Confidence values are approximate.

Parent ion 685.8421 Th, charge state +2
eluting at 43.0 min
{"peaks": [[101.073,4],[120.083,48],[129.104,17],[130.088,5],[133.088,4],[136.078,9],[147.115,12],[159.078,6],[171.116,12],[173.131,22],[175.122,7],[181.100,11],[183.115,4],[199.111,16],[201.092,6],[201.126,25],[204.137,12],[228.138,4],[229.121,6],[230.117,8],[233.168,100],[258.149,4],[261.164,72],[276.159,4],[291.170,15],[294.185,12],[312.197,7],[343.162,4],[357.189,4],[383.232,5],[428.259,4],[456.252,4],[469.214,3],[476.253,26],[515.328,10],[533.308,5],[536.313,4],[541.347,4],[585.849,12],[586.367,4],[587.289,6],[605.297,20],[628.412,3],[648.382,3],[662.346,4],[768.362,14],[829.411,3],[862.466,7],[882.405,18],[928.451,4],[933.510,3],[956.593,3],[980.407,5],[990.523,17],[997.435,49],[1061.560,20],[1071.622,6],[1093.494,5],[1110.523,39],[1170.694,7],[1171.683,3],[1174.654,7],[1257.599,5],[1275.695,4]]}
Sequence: LFIDNYEGQSGK (99%)
Modified residues: none | Chemical formula: C61H91N15O21 | Share of listed intensity explained: 64% | Cleavages seen: 10 of 11 | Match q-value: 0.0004 | Neutral mass: 1369.670 Da | Order taken from the database: G8-Q9
Explained peaks: 233.17 (a2), 261.16 (b2), 997.44 (y9), 120.08 (immonium F), 1110.52 (y10), 476.25 (y5), 201.13 (internal-ID-CO), 605.30 (y6), 882.41 (y8), 129.10 (y1-H2O), 291.17 (y3), 768.36 (y7), 147.12 (y1), 204.14 (y2), 136.08 (immonium Y), 587.29 (y6-H2O), 229.12 (internal-ID), 1257.60 (y11), 130.09 (y1-NH3), 980.41 (y9-NH3), 1093.49 (y10-NH3), 101.07 (immonium Q)

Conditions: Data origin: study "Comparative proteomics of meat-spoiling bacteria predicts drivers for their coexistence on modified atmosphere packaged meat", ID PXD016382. Sample details: material: bacterial cells; medium: meat simulation medium; time: exponential growth phase. The proteins underwent trypsin digestion. Acquisition: HCD on Q Exactive HF-X.